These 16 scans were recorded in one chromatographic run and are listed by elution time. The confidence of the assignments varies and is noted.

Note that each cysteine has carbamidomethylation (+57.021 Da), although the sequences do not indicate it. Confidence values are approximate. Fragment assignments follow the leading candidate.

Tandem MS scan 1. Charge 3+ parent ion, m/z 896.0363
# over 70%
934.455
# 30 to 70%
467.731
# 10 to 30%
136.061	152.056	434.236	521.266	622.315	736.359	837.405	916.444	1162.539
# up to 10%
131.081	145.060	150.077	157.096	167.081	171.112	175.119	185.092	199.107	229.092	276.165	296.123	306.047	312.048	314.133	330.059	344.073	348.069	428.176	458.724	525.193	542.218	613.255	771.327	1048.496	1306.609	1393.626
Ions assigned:
* 131.081 = a_2
* 145.060 = int SG
* 157.096 = int SP-CO
* 167.081 = int SP-H2O
* 171.112 = int PT-CO
* 175.119 = y_1
* 185.092 = int SP
* 199.107 = int PT
* 229.092 = int NN
* 276.165 = y_2
* 296.123 = int PSE-H2O
* 314.133 = int PSE
* 428.176 = int PSEN
* 434.236 = y_4
* 458.724 = y_9-H2O^2
* 467.731 = y_9^2
* 521.266 = y_5
* 542.218 = int PSENN
* 613.255 = int PSENNA
* 622.315 = y_6
* 736.359 = y_7
* 771.327 = b_8
* 837.405 = y_8
* 916.444 = y_9-H2O
* 934.455 = y_9
* 1048.496 = y_10
* 1162.539 = y_12
* 1306.609 = y_14
* 1393.626 = y_15
Matches:
1) ASPSENNAGGGS(+79.97)PSSGSGGNPTNTSGTTR, 75%
2) ASPSENNAGGGSPS(+79.97)SGSGGNPTNTSGTTR, 5%
These differ only in where the modification sits.
Protein match: SNF-related serine/threonine-protein kinase (SNRK, Q9NRH2)

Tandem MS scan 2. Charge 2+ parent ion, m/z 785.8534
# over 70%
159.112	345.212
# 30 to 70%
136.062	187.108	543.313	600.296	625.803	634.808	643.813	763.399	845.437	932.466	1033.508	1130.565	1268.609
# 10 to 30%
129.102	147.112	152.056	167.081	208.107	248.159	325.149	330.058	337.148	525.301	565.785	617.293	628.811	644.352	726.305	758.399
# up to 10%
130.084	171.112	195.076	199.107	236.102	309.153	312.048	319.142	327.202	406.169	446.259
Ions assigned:
* 129.102 = y_1-H2O
* 130.084 = y_1-NH3
* 147.112 = y_1
* 159.112 = a_2
* 171.112 = int PT-CO
* 187.108 = b_2
* 199.107 = int PT
* 248.159 = y_2
* 327.202 = y_3-H2O
* 345.212 = y_3
* 446.259 = y_4
* 525.301 = y_5-H2O
* 543.313 = y_5
* 565.785 = y_11^2
* 600.296 = y_12-H3PO4^2
* 643.813 = y_13-H3PO4^2
* 644.352 = y_6
* 758.399 = y_7
* 845.437 = y_8
* 932.466 = y_9
* 1033.508 = y_10
* 1130.565 = y_11
Matches:
1) SVSS(+79.97)PTSSNTPTPTK, 98%
Modifications: phosphorylation on S4
Chemical formula: C61H104N17O29P
Mass error: -0.1 ppm
Share of listed intensity explained: 64%
Protein match: Cytospin-B (SPECC1, Q5M775)

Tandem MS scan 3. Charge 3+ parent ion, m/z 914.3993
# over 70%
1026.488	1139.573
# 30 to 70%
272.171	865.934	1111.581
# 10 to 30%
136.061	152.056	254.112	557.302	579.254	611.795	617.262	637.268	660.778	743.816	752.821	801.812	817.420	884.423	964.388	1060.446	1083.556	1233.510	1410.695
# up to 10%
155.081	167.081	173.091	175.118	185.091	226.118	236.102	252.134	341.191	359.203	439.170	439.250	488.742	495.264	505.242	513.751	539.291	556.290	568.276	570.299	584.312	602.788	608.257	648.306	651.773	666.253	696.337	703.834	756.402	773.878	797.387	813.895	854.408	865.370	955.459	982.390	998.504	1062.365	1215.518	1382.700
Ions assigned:
* 155.081 = b_2-H2O
* 167.081 = int SP-H2O
* 173.091 = b_2
* 175.118 = y_1
* 185.091 = int SP
* 226.118 = b_3-H2O
* 272.171 = y_2
* 341.191 = b_7^2
* 359.203 = y_3
* 505.242 = b_11-NH3^2
* 513.751 = b_11^2
* 539.291 = y_5-H2O
* 557.302 = y_5
* 570.299 = b_12^2
* 584.312 = b_6
* 617.262 = y_13-H3PO4^2
* 660.778 = y_14-H3PO4^2
* 666.253 = y_13^2
* 752.821 = y_16-H3PO4^2
* 797.387 = y_9-H3PO4
* 801.812 = y_16^2
* 884.423 = y_10-H3PO4
* 955.459 = y_11-H3PO4
* 964.388 = y_10-H2O
* 982.390 = y_10
* 998.504 = a_11
* 1026.488 = b_11
* 1111.581 = a_12
* 1139.573 = b_12
* 1233.510 = y_13-H3PO4
* 1382.700 = a_15
* 1410.695 = b_15
Matches:
1) ATASPRPSSGNIPSSPT(+79.97)ASGGGS(+79.97)PTSPR, 35%
2) ATASPRPSSGNIPSSPT(+79.97)ASGGGSPTS(+79.97)PR, 25%
3) ATASPRPSSGNIPSSPTAS(+79.97)GGGS(+79.97)PTSPR, 15%
4) ATASPRPSSGNIPSSPTAS(+79.97)GGGSPTS(+79.97)PR, 15%
These differ only in where the modification sits.
Protein match: Bridging integrator 2 (BIN2, Q9UBW5)

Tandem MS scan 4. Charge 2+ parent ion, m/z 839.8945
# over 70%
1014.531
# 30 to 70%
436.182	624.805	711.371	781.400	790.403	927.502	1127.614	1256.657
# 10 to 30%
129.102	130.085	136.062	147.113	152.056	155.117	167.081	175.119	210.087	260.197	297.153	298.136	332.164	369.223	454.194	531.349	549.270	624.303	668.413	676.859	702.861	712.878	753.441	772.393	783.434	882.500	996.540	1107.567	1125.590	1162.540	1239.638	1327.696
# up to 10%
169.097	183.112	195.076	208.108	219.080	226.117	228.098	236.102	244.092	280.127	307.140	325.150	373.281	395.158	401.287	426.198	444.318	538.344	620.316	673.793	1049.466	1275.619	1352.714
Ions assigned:
* 175.119 = y_1
* 325.150 = b_4-H3PO4
* 401.287 = y_3
* 454.194 = b_5-H3PO4
* 538.344 = y_4
* 620.316 = y_11-NH3^2
* 712.878 = y_13^2
* 753.441 = y_6
* 927.502 = y_8
* 1014.531 = y_9
* 1127.614 = y_10
* 1239.638 = y_11-NH3
* 1256.657 = y_11
* 1327.696 = y_12
Matches:
1) SS(+79.97)PAELSSSSQHLLR, 60%
2) S(+79.97)SPAELSSSSQHLLR, 40%
These differ only in where the modification sits.
Protein match: GRB2-associated-binding protein 2 (GAB2, Q9UQC2)

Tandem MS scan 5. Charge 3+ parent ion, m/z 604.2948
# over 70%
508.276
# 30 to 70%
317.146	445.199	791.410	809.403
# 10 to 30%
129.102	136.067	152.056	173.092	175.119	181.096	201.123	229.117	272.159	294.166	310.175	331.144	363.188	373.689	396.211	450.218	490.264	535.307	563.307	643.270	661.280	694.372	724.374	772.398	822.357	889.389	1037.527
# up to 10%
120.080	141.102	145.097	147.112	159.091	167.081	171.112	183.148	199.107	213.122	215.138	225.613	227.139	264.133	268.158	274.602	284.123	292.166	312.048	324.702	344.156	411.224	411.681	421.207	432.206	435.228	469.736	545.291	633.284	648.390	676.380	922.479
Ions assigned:
* 129.102 = y_1-H2O
* 147.112 = y_1
* 171.112 = int PT-CO
* 181.096 = int PT-H2O
* 199.107 = int PT
* 201.123 = int SL
* 225.613 = b_4-H3PO4^2
* 229.117 = int ID
* 274.602 = b_4^2
* 292.166 = y_2-H2O
* 294.166 = b_2
* 310.175 = y_2
* 331.144 = b_5^2
* 363.188 = b_3-H3PO4
* 396.211 = b_7-H3PO4^2
* 411.224 = y_3
* 445.199 = b_7^2
* 450.218 = b_4-H3PO4
* 490.264 = y_4-H2O
* 508.276 = y_4
* 563.307 = b_5-H3PO4
* 633.284 = a_5
* 643.270 = b_5-H2O
* 661.280 = b_5
* 676.380 = b_6-H3PO4
* 694.372 = y_6
* 791.410 = b_7-H3PO4
* 809.403 = y_7
* 889.389 = b_7
* 922.479 = y_8
Matches:
1) RHS(+79.97)SLIDIDSVPTYK, 90%
2) RHSS(+79.97)LIDIDSVPTYK, 10%
These differ only in where the modification sits.
Modifications: phosphorylation on S3
Chemical formula: C76H124N21O28P
Mass error: -2.0 ppm
Share of listed intensity explained: 65%
Protein match: RAS guanyl-releasing protein 2 (RASGRP2, Q7LDG7)

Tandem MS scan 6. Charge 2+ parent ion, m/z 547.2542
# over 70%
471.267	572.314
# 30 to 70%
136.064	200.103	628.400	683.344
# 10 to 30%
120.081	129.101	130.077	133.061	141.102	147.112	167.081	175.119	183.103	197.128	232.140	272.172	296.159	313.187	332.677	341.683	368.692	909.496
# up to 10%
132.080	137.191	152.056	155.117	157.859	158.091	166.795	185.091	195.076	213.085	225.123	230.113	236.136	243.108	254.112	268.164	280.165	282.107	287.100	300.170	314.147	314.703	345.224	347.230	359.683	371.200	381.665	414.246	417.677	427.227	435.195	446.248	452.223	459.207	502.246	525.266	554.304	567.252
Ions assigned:
* 158.091 = y_1-NH3
* 175.119 = y_1
* 197.128 = a_2
* 225.123 = b_2
* 232.140 = y_2
* 236.136 = y_5-H3PO4^2
* 268.164 = a_3
* 296.159 = b_3
* 313.187 = int LAQ
* 345.224 = y_3
* 414.246 = y_4-H3PO4
* 435.195 = y_8^2
* 471.267 = y_5-H3PO4
* 525.266 = b_5
* 572.314 = y_6-H3PO4
Matches:
1) (-17.03)-QLAQTGS(+79.97)LGR, 99%
Modifications: cyclisation to pyroglutamate on the N-terminus and phosphorylation on S7
Chemical formula: C42H73N14O18P
Mass error: -2.4 ppm
Share of listed intensity explained: 37%
Protein match: SH3 domain-binding protein 1 (SH3BP1, Q9Y3L3)

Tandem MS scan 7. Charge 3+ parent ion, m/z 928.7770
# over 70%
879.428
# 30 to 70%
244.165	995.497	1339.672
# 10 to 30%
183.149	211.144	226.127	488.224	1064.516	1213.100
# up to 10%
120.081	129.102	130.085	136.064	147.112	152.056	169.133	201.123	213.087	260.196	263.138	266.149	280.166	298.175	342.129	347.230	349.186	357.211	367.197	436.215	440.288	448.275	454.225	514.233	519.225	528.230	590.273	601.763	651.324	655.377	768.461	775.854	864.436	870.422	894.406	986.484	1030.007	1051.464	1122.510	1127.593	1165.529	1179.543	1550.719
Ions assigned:
* 120.081 = immonium F
* 129.102 = y_1-H2O
* 130.085 = y_1-NH3
* 147.112 = y_1
* 244.165 = y_2
* 266.149 = int PPA
* 280.166 = int PLS-H2O
* 298.175 = int PLS
* 342.129 = int PDE
* 367.197 = int PPAT
* 440.288 = y_4
* 651.324 = int PPATHF
* 655.377 = y_6
* 768.461 = y_7
* 986.484 = y_18-H2O^2
* 995.497 = y_18^2
* 1030.007 = y_19-H3PO4^2
* 1122.510 = y_20^2
* 1127.593 = y_10
* 1339.672 = y_12
Matches:
1) GSVPLSSS(+79.97)PPATHFPDETEITNPVPK, 85%
Modifications: phosphorylation on S8
Chemical formula: C120H187N30O44P
Mass error: +1.3 ppm
Share of listed intensity explained: 42%
Protein match: DNA topoisomerase 2-alpha (TOP2A, P11388)

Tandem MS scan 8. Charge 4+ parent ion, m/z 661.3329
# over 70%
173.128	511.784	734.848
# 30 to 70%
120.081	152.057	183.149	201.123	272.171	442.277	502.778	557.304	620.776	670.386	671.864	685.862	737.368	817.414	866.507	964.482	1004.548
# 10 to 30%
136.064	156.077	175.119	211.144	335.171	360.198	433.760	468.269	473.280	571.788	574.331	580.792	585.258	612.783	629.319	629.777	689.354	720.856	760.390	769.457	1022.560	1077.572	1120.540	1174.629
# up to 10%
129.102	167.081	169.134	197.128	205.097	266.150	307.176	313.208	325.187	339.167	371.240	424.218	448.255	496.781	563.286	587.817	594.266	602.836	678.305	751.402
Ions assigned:
* 120.081 = immonium F
* 175.119 = y_1
* 183.149 = int PI-CO
* 205.097 = int FG
* 211.144 = int PI
* 266.150 = int PPA
* 313.208 = b_2
* 360.198 = y_3
* 424.218 = int PPASA
* 473.280 = y_4
* 557.304 = y_5-NH3
* 574.331 = y_5
* 580.792 = b_11-H3PO4^2
* 585.258 = b_10-H2O^2
* 587.817 = y_11^2
* 594.266 = b_10^2
* 620.776 = b_11-H2O^2
* 629.319 = b_12-H3PO4^2
* 629.777 = b_11^2
* 678.305 = b_12^2
* 685.862 = b_13-H3PO4^2
* 689.354 = y_6
* 734.848 = b_13^2
* 737.368 = b_6-H3PO4
* 760.390 = y_7
* 817.414 = y_8
* 964.482 = y_9
* 1077.572 = y_10
* 1174.629 = y_11
Matches:
1) RREPES(+79.97)PPASAPIPLFGADTIGQR, 95%
Modifications: phosphorylation on S6
Chemical formula: C112H181N34O38P
Mass error: +0.4 ppm
Share of listed intensity explained: 46%
Protein match: Tetratricopeptide repeat protein 28 (TTC28, Q96AY4)

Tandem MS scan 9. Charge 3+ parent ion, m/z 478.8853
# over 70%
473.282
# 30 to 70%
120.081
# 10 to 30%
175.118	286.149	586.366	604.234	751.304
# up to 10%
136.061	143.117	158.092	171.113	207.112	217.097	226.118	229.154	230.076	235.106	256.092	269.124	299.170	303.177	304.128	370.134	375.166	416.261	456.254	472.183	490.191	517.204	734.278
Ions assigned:
* 120.081 = immonium F
* 143.117 = int IG-CO
* 158.092 = y_1-NH3
* 171.113 = int IG
* 175.118 = y_1
* 207.112 = a_2
* 217.097 = b_2-H2O
* 230.076 = int DN
* 235.106 = b_2
* 286.149 = y_2-NH3
* 299.170 = int GIQ
* 303.177 = y_2
* 304.128 = b_3-H3PO4
* 375.166 = b_4-H3PO4
* 416.261 = y_3
* 456.254 = y_4-NH3
* 473.282 = y_4
* 490.191 = b_5-H3PO4
* 586.366 = y_5
* 604.234 = b_6-H3PO4
* 751.304 = b_7-H3PO4
Matches:
1) SFS(+79.97)ADNFIGIQR, 65%
2) S(+79.97)FSADNFIGIQR, 30%
These differ only in where the modification sits.
Protein match: Cyclin-Y-like protein 1 (CCNYL1, Q8N7R7)

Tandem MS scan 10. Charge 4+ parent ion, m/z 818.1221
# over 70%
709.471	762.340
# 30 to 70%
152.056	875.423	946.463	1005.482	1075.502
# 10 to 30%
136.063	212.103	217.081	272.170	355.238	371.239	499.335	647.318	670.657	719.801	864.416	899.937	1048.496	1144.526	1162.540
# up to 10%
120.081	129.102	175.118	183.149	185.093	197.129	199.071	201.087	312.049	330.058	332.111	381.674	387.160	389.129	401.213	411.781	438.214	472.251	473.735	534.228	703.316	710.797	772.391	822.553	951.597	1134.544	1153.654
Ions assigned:
* 120.081 = immonium F
* 175.118 = y_1
* 185.093 = int SP
* 197.129 = int VP
* 199.071 = int ES-H2O
* 201.087 = int AE
* 212.103 = int PN
* 217.081 = int ES
* 272.170 = y_2
* 332.111 = int SDE
* 355.238 = y_6^2
* 371.239 = y_3
* 381.674 = b_6^2
* 387.160 = b_3
* 411.781 = y_7^2
* 438.214 = b_7^2
* 473.735 = b_8^2
* 499.335 = y_4
* 534.228 = b_4
* 647.318 = b_5
* 703.316 = y_18^3
* 709.471 = y_6
* 762.340 = b_6
* 772.391 = y_13^2
* 822.553 = y_7
* 864.416 = y_15-H3PO4^2
* 875.423 = b_7
* 899.937 = y_16-H3PO4^2
* 946.463 = b_8
* 951.597 = y_8
* 1005.482 = y_18-H3PO4^2
* 1075.502 = b_9
* 1134.544 = a_10
* 1144.526 = b_10-H2O
* 1153.654 = y_10
* 1162.540 = b_10
Matches:
1) RDDFLDLAESPNAS(+79.97)DTECSDEIPLKVPR, 90%
2) RDDFLDLAESPNASDT(+79.97)ECSDEIPLKVPR, 5%
These differ only in where the modification sits.
Modifications: phosphorylation on S14
Chemical formula: C134H214N37O54PS
Mass error: -0.1 ppm
Share of listed intensity explained: 82%
Protein match: GRAM domain-containing protein 4 (GRAMD4, Q6IC98)

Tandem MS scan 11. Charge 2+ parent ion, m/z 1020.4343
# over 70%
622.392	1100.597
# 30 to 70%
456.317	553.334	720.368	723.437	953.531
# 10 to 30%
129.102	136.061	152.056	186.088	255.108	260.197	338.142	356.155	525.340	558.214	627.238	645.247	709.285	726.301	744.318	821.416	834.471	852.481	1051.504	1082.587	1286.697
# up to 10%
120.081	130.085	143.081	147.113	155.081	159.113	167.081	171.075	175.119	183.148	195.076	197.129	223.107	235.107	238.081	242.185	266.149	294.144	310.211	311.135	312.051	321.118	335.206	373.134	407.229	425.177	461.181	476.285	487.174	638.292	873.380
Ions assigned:
* 120.081 = immonium F
* 129.102 = y_1-H2O
* 130.085 = y_1-NH3
* 147.113 = y_1
* 186.088 = b_2
* 197.129 = int PV
* 242.185 = y_2-H2O
* 255.108 = b_3-H3PO4
* 260.197 = y_2
* 310.211 = int PVL
* 356.155 = b_4-H3PO4
* 456.317 = y_4
* 461.181 = int PS(+79.97)PV
* 525.340 = y_5-H3PO4
* 558.214 = b_6-H3PO4
* 622.392 = y_6-H3PO4
* 645.247 = b_7-H3PO4
* 720.368 = y_6
* 723.437 = y_7-H3PO4
* 744.318 = b_8-H3PO4
* 821.416 = y_7
* 852.481 = y_8-H3PO4
* 953.531 = y_9-H3PO4
* 1051.504 = y_9
* 1100.597 = y_10-H3PO4
* 1286.697 = y_12-H3PO4
Matches:
1) ANS(+79.97)TSDSVFTETPS(+79.97)PVLK, 60%
2) ANSTS(+79.97)DSVFTETPS(+79.97)PVLK, 20%
3) ANST(+79.97)SDSVFTETPS(+79.97)PVLK, 15%
These differ only in where the modification sits.
Protein match: Cdc42 effector protein 3 (CDC42EP3, Q9UKI2)

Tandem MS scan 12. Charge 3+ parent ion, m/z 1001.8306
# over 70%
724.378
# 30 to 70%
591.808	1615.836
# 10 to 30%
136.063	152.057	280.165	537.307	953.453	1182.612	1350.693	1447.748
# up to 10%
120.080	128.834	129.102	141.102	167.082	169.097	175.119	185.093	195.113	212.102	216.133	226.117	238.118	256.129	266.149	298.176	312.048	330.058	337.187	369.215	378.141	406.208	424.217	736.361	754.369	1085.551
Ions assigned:
* 120.080 = immonium F
* 141.102 = int AP-CO
* 167.082 = b_2-H3PO4
* 169.097 = int AP
* 175.119 = y_1
* 185.093 = int PS
* 195.113 = int PP
* 238.118 = int SAP-H2O
* 256.129 = int SAP
* 266.149 = int PAP
* 280.165 = b_3-H3PO4
* 337.187 = b_4-H3PO4
* 369.215 = int PSAL
* 378.141 = b_3
* 424.217 = b_5-H3PO4
* 591.808 = y_10^2
* 724.378 = y_13^2
* 754.369 = b_9-H3PO4
* 1085.551 = y_9
* 1182.612 = y_10
* 1350.693 = y_12
* 1447.748 = y_13
* 1615.836 = y_15
Matches:
1) S(+79.97)PLGSTASAPAPSALPAPPAPPVFHGMLER, 55%
2) SPLGSTAS(+79.97)APAPSALPAPPAPPVFHGMLER, 15%
3) SPLGSTASAPAPS(+79.97)ALPAPPAPPVFHGMLER, 10%
These differ only in where the modification sits.

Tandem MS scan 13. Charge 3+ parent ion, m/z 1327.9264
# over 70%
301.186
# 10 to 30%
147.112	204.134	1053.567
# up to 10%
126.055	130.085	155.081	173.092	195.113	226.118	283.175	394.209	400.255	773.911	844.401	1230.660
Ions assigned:
* 130.085 = y_1-NH3
* 147.112 = y_1
* 155.081 = b_2-H2O
* 173.092 = b_2
* 195.113 = int PP
* 204.134 = y_2
* 283.175 = y_3-H2O
* 301.186 = y_3
* 400.255 = y_4
* 844.401 = b_9
* 1053.567 = y_10
Matches:
1) TAGEDTGVIYPSVEDSQEVCTTSFSTS(+79.97)PPSQLMVPGK, 30%
2) TAGEDTGVIYPSVEDSQEVCTTSFS(+79.97)TSPPSQLMVPGK, 5%
These differ only in where the modification sits.

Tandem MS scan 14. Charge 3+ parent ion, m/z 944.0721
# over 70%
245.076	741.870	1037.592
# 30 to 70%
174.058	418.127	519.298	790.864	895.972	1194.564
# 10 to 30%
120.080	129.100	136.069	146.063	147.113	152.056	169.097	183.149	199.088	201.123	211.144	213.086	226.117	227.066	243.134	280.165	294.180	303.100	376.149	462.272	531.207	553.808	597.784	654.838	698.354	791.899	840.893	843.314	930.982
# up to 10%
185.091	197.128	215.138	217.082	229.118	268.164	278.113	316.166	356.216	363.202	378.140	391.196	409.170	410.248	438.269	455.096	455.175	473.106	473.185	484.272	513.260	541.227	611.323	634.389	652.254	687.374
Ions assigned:
* 120.080 = immonium F
* 146.063 = a_1
* 147.113 = y_1
* 169.097 = int PA
* 174.058 = b_1
* 183.149 = int PL-CO
* 201.123 = int DL-CO
* 211.144 = int PL
* 217.082 = int ED-CO
* 226.117 = int PQ
* 227.066 = int ED-H2O
* 229.118 = int DL
* 245.076 = int ED
* 294.180 = y_2
* 303.100 = b_2
* 316.166 = int PAF
* 378.140 = int S(+79.97)PL
* 418.127 = b_3
* 462.272 = y_4
* 473.185 = int EDLD
* 484.272 = int PLVSS
* 519.298 = y_9^2
* 531.207 = b_4
* 553.808 = y_10-H3PO4^2
* 611.323 = y_11-H3PO4^2
* 654.838 = y_12-H3PO4^2
* 687.374 = y_6
* 698.354 = y_13-H3PO4^2
* 741.870 = y_14-H3PO4^2
* 790.864 = y_14^2
* 843.314 = b_7-H3PO4
* 1037.592 = y_9
Matches:
1) (+42.01)-MEDLDQS(+79.97)PLVSSSDS(+79.97)PPRPQPAFK, 98%
Modifications: acetylation on the N-terminus, phosphorylation on S7 and phosphorylation on S15
Chemical formula: C115H182N30O47P2S
Mass error: -0.9 ppm
Share of listed intensity explained: 67%
Protein match: Reticulon-4 (RTN4, Q9NQC3)

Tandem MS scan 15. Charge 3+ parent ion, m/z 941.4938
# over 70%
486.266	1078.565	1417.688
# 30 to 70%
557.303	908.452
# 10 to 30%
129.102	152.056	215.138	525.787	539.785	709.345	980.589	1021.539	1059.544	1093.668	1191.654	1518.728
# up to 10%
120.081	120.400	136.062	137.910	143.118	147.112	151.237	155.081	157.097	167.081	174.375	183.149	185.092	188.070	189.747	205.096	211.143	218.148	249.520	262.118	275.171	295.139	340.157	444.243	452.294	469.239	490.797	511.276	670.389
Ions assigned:
* 129.102 = y_1-H2O
* 147.112 = y_1
* 157.097 = int PS-CO
* 167.081 = int PS-H2O
* 185.092 = int PS
* 215.138 = int LT
* 218.148 = y_2
* 275.171 = y_3
* 452.294 = b_4-H3PO4
* 469.239 = y_5-NH3
* 486.266 = y_5
* 490.797 = b_10-H3PO4^2
* 511.276 = b_9^2
* 539.785 = b_10^2
* 557.303 = y_6
* 670.389 = y_7
* 709.345 = y_15^2
* 908.452 = b_8
* 980.589 = b_10-H3PO4
* 1021.539 = b_9
* 1059.544 = y_11
* 1078.565 = b_10
* 1093.668 = b_11-H3PO4
* 1191.654 = b_11
* 1417.688 = y_15
* 1518.728 = y_16
Matches:
1) RLS(+79.97)LTSGLIGILTPSSSSSSQLAPNGAK, 70%
2) RLSLTS(+79.97)GLIGILTPSSSSSSQLAPNGAK, 15%
3) RLSLT(+79.97)SGLIGILTPSSSSSSQLAPNGAK, 10%
These differ only in where the modification sits.
Protein match: Protein mono-ADP-ribosyltransferase PARP8 (PARP8, Q8N3A8)

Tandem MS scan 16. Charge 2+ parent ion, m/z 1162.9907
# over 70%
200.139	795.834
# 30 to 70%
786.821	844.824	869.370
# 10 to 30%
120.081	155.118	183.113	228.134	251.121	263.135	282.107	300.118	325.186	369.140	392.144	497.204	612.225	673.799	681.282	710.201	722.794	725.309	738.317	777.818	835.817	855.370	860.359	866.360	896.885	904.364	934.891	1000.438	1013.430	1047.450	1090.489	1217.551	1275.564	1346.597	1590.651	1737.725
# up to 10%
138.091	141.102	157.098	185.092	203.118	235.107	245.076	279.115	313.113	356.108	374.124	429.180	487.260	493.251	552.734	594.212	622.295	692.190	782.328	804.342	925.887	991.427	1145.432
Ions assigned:
* 120.081 = immonium F
* 200.139 = a_2
* 228.134 = b_2
* 325.186 = b_3
* 1000.438 = y_18-H3PO4^2
* 1090.489 = y_9
* 1275.564 = y_11
Matches:
1) NLPSDS(+79.97)QDLGQHGLEEDFML, 35%
2) NLPS(+79.97)DSQDLGQHGLEEDFML, 25%
These differ only in where the modification sits.

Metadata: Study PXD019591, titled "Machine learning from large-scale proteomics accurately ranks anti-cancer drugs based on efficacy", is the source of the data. Biological source: Homo sapiens. Experimental condition: material: cancer cell line. Enzyme: trypsin. Recorded on Q Exactive Plus.